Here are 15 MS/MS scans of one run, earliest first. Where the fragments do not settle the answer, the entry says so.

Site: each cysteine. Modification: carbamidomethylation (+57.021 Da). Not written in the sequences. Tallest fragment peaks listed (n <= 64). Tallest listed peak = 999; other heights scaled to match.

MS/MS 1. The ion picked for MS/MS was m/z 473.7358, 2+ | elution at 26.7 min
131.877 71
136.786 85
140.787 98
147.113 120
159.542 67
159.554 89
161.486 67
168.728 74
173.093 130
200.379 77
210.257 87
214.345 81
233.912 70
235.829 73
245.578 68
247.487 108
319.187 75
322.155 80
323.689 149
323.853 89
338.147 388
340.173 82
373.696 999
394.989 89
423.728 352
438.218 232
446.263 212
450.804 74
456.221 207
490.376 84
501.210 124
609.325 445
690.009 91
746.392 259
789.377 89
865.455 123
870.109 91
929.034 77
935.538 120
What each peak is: 147.113 y1 +K, 446.263 y3 +AK(succ), 609.325 y4 +Y, 746.392 y5 +H, 373.696 y5²⁺, 438.218 y6²⁺ +E, 338.147 b3 +AEH, 501.210 b4 +Y, 173.093 a2
Putative IDs: {"AEHYAK(succ)K": "90%", "AEHYAKK(succ)": "10%"}

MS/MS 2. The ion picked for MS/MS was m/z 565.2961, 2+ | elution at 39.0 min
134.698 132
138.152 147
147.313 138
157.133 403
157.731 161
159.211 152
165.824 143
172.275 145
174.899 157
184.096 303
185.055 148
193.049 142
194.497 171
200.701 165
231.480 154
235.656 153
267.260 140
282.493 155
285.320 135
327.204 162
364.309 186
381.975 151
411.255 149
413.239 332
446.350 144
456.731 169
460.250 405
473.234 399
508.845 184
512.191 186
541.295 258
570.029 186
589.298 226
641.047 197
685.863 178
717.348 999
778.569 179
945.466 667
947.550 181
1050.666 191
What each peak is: 460.250 y5, 589.298 y6 +E, 717.348 y7 +Q, 945.466 y8 +K(succ), 473.234 y8²⁺, 413.239 b3 +ALK(succ), 541.295 b4 +Q, 157.133 a2
Putative IDs: {"ALK(succ)QEGAANK": "90%"}

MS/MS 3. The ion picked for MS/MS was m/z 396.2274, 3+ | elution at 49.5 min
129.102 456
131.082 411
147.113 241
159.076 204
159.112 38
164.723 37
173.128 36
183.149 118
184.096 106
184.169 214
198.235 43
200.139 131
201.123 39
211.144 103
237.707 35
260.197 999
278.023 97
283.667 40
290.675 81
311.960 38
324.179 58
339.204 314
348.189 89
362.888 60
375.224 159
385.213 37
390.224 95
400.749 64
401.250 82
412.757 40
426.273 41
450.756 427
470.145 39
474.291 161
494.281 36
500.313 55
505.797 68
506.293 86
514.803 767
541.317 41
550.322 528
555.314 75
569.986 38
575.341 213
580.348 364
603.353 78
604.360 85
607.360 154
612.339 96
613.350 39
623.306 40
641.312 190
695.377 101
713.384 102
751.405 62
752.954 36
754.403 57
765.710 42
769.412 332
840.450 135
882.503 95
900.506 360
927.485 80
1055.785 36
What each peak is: 147.113 y1 +K, 260.197 y2 +I, 375.224 y3 +D, 474.291 y4 +V, 575.341 y5 +T, 900.506 y7 +PK(succ), 450.756 y7²⁺, 514.803 y8²⁺ +K, 550.322 y9²⁺ +A, 159.076 b2 +SA, 612.339 b5 +KPK(succ), 713.384 b6 +T, 927.485 b8 +VD, 129.102 y1-H2O, 505.797 y8-H2O²⁺, 506.293 y8-NH3²⁺, 541.317 y9-H2O²⁺, 695.377 b6-H2O, 348.189 b6-H2O²⁺, 131.082 a2, 390.224 precursor-H2O³⁺, 173.128 internal TV-CO, 200.139 internal AK, 201.123 internal TV, 555.314 internal KPK(succ)T, 641.312 internal PK(succ)TVD, 754.403 internal PK(succ)TVDI
Putative IDs: {"SAKPK(succ)TVDIK": "99%"}

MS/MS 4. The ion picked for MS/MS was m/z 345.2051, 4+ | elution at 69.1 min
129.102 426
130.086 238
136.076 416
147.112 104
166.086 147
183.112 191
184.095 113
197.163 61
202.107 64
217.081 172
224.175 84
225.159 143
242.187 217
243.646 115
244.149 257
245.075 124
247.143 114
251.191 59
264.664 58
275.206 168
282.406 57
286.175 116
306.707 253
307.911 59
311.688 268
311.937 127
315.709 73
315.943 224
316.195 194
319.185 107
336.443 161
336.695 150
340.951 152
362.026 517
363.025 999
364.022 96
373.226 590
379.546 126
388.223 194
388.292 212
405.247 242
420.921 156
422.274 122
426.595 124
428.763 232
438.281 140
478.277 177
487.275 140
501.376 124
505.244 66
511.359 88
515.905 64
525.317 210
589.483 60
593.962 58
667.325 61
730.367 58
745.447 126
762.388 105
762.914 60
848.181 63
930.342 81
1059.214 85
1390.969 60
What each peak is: 147.112 y1 +K, 275.206 y2 +K, 388.292 y3 +I, 501.376 y4 +I, 251.191 y4²⁺, 315.709 y5²⁺ +E, 745.447 y6 +D, 373.226 y6²⁺, 487.275 y7²⁺ +K(succ), 379.546 y8³⁺ +Y, 242.187 b2 +KL, 405.247 b3 +Y, 129.102 y1-H2O, 130.086 y1-NH3, 306.707 y5-H2O²⁺, 478.277 y7-H2O²⁺, 224.175 b2-H2O, 225.159 b2-NH3, 388.223 b3-NH3, 730.367 b5-H2O, 340.951 precursor-NH3⁴⁺, 136.076 imm Y
Putative IDs: {"KLYK(succ)DEIIKK": "99%"}

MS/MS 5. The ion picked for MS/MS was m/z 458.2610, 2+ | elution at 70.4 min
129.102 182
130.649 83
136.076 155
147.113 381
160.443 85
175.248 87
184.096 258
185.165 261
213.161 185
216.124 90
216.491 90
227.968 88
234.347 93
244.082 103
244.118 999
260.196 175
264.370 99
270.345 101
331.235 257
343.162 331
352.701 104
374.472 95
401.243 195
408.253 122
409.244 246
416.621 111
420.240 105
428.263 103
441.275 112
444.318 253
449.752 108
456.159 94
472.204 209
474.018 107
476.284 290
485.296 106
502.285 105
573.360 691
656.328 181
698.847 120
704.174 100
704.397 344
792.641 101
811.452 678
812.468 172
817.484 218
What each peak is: 147.113 y1 +K, 260.196 y2 +L, 331.235 y3 +A, 444.318 y4 +I, 573.360 y5 +E, 401.243 y6²⁺ +K(succ), 343.162 b2 +NK(succ), 472.204 b3 +E, 656.328 b5 +IA, 129.102 y1-H2O, 449.752 precursor-NH3²⁺
Putative IDs: {"NK(succ)EIALK": "99%"}

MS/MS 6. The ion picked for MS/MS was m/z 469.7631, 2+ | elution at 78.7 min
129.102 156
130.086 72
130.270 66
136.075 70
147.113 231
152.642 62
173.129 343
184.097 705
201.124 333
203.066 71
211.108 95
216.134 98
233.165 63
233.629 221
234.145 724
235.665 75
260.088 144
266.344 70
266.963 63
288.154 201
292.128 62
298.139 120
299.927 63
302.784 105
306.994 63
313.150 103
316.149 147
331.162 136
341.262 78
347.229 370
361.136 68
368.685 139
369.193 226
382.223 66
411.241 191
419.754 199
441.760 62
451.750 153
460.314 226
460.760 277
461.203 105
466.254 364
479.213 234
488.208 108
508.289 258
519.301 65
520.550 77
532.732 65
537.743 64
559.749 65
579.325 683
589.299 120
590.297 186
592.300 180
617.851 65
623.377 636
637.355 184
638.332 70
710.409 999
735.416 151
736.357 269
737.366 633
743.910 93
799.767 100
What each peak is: 147.113 y1 +K, 234.145 y2 +S, 347.229 y3 +L, 460.314 y4 +L, 623.377 y5 +Y, 710.409 y6 +S, 316.149 b2 +K(succ)S, 479.213 b3 +Y, 592.300 b4 +L, 129.102 y1-H2O, 130.086 y1-NH3, 216.134 y2-H2O, 298.139 b2-H2O, 461.203 b3-H2O, 201.124 a1, 288.154 a2, 460.760 precursor-H2O²⁺, 136.075 imm Y
Putative IDs: {"K(succ)SYLLSK": "99%"}

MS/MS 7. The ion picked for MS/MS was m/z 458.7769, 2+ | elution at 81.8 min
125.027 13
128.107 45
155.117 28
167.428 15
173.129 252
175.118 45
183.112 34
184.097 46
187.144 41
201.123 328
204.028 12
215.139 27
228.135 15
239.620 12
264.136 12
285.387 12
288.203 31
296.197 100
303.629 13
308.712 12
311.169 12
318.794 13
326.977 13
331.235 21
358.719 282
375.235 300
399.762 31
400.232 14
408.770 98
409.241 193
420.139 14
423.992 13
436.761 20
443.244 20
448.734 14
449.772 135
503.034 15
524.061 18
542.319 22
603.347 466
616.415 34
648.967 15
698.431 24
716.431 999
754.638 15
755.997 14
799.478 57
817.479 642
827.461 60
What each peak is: 175.118 y1 +R, 288.203 y2 +I, 375.235 y3 +S, 603.347 y4 +K(succ), 716.431 y5 +L, 358.719 y5²⁺, 817.479 y6 +T, 409.241 y6²⁺, 201.123 b2 +VT, 542.319 b4 +LK(succ), 183.112 b2-H2O, 296.197 b3-H2O, 173.129 a2, 449.772 precursor-H2O²⁺, 187.144 internal TL-CO, 215.139 internal TL
Putative IDs: {"VTLK(succ)SIR": "99%"}

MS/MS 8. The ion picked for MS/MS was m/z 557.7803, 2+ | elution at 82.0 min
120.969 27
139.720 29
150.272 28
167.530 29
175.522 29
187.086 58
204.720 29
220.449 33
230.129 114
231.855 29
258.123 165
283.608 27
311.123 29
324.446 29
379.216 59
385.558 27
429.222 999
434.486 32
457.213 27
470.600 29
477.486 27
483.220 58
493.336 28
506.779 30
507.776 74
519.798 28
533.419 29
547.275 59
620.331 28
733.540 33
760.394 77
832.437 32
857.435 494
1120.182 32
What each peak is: 547.275 y4, 760.394 y7 +GGV, 857.435 y8 +P, 429.222 y8²⁺, 258.123 b2 +AW, 230.129 a2, 483.220 internal PGGVGD
Putative IDs: {"AWPGGVGDKK(succ)": "45%", "AWPGGVGDK(succ)K": "40%"}

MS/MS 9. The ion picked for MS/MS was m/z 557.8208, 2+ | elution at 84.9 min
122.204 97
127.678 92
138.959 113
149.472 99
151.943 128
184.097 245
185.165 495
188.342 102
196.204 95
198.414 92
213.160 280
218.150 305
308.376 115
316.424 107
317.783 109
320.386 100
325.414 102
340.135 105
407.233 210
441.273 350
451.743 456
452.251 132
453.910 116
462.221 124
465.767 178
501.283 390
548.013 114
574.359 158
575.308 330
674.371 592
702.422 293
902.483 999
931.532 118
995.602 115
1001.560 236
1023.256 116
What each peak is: 218.150 y2 +AK, 462.221 y4 +ED, 575.308 y5 +I, 674.371 y6 +V, 902.483 y7 +K(succ), 451.743 y7²⁺, 1001.560 y8 +V, 501.283 y8²⁺, 213.160 b2 +LV, 441.273 b3 +K(succ), 185.165 a2
Putative IDs: {"LVK(succ)VIEDAK": "99%"}

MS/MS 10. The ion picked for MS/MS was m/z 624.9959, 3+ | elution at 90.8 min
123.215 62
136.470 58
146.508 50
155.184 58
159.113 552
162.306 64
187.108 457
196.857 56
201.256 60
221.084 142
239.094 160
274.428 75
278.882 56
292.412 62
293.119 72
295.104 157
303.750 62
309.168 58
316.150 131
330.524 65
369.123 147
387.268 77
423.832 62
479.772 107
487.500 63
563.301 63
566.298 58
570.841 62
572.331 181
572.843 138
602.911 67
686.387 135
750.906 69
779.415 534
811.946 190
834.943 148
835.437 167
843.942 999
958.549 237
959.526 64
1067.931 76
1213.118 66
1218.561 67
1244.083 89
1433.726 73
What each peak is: 387.268 y3 +IVR, 958.549 y8, 479.772 y8²⁺, 572.331 y10²⁺ +GK, 686.387 y11²⁺ +K(succ), 750.906 y12²⁺ +E, 779.415 y13²⁺ +G, 843.942 y14²⁺ +E, 187.108 b2 +SV, 316.150 b3 +E, 563.301 b10²⁺, 811.946 y14-CH4SO²⁺, 834.943 y14-H2O²⁺, 835.437 y14-NH3²⁺, 159.113 a2
Putative IDs: {"SVEGEK(succ)GKPIDM(ox)VIVR": "98%"}

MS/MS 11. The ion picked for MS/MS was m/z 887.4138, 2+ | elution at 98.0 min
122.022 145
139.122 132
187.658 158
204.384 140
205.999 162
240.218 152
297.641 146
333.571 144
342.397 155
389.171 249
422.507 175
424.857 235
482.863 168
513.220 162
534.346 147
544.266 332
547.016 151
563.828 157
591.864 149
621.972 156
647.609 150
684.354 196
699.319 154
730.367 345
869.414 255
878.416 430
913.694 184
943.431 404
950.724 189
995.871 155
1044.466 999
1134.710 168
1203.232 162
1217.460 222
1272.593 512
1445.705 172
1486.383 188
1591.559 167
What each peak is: 943.431 y7, 1272.593 y9 +K(succ)T, 389.171 b4, 730.367 b6 +LK(succ), 878.416 precursor-H2O²⁺, 544.266 internal SDLK(succ)
Putative IDs: {"VSSDLK(succ)TM(ox)DETLYR": "90%"}

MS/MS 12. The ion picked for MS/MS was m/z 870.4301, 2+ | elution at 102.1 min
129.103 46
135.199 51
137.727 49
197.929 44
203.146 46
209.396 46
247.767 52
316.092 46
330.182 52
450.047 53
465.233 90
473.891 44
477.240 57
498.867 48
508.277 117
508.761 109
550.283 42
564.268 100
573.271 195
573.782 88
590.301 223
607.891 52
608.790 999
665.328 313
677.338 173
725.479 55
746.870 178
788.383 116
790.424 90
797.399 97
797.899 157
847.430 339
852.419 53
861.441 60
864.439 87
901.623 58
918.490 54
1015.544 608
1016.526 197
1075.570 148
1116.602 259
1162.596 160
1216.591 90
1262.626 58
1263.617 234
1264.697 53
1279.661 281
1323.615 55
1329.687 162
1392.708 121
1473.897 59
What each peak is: 590.301 y5, 677.338 y6 +S, 790.424 y7 +L, 847.430 y8 +G, 1075.570 y9 +K(succ), 1162.596 y10 +S, 1263.617 y11 +T, 1392.708 y12 +E, 477.240 b4, 665.328 b6 +TS, 797.399 b14²⁺, 129.103 y1-H2O, 573.271 y5-NH3, 330.182 b3-H2O, 788.383 b14-H2O²⁺, 861.441 precursor-H2O²⁺, 797.899 b14²⁺ isotope
Putative IDs: {"FSIETSK(succ)GLSPQM(ox)AK": "90%"}

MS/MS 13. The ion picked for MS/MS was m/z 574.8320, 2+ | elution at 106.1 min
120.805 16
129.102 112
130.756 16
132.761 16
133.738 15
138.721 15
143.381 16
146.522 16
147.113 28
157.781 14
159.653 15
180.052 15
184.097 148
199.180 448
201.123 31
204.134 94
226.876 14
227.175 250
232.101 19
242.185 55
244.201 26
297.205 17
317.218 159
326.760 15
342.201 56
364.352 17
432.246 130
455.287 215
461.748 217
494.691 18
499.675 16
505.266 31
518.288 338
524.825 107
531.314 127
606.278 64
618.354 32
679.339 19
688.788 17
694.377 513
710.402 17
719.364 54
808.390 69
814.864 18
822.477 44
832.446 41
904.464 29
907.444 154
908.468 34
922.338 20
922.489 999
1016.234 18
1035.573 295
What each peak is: 147.113 y1 +K, 204.134 y2 +G, 317.218 y3 +I, 432.246 y4 +D, 531.314 y5 +V, 694.377 y6 +Y, 922.489 y7 +K(succ), 461.748 y7²⁺, 1035.573 y8 +L, 518.288 y8²⁺, 227.175 b2 +IL, 455.287 b3 +K(succ), 618.354 b4 +Y, 832.446 b6 +VD, 129.102 y1-H2O, 199.180 a2, 342.201 internal LK(succ), 505.266 internal LK(succ)Y, 606.278 internal K(succ)YVD
Putative IDs: {"ILK(succ)YVDIGK": "99%"}

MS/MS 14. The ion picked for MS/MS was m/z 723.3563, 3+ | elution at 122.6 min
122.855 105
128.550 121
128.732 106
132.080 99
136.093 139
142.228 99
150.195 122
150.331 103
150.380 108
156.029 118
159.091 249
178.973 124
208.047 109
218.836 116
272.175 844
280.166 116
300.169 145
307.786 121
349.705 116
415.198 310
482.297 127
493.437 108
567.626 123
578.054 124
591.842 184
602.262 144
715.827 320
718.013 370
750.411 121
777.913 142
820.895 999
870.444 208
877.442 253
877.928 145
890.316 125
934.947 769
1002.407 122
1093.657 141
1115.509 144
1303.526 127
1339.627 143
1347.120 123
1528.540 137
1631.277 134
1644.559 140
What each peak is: 1002.407 y8, 1115.509 y9 +I, 715.827 y11²⁺ +SK(succ), 877.442 y14²⁺ +LPI, 934.947 y15²⁺ +D, 300.169 b2 +WI, 415.198 b3 +D, 820.895 b13²⁺, 272.175 a2, 159.091 imm W
Putative IDs: {"WIDLPISK(succ)IEEESHDTR": "90%"}

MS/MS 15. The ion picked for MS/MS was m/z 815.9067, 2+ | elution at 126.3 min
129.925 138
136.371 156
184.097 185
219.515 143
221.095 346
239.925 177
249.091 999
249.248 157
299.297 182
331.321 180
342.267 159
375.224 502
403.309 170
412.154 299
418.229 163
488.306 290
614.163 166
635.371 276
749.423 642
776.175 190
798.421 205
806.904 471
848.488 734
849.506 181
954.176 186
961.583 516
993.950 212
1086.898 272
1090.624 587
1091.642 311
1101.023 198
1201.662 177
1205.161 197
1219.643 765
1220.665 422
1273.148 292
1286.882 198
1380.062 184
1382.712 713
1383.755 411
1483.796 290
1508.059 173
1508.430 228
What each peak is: 375.224 y2 +K(succ)K, 488.306 y3 +L, 635.371 y4 +F, 749.423 y5 +N, 848.488 y6 +V, 961.583 y7 +L, 1090.624 y8 +E, 1219.643 y9 +E, 1382.712 y10 +Y, 1483.796 y11 +T, 249.091 b2 +M(ox)T, 412.154 b3 +Y, 1201.662 y9-H2O, 221.095 a2, 806.904 precursor-H2O²⁺
Putative IDs: {"M(ox)TYEELVNFLK(succ)K": "55%", "M(ox)TYEELVNFLKK(succ)": "45%"}

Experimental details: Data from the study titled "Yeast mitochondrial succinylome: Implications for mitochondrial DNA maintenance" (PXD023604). The sample is from Saccharomyces cerevisiae. Recorded for this sample: material: mitochondria (mitoplasts); genotype: wild type; extract: anti-succinyllysine enrichment. Cleaved with trypsin. The spectra come from LTQ Orbitrap Elite, and fragmentation was by HCD.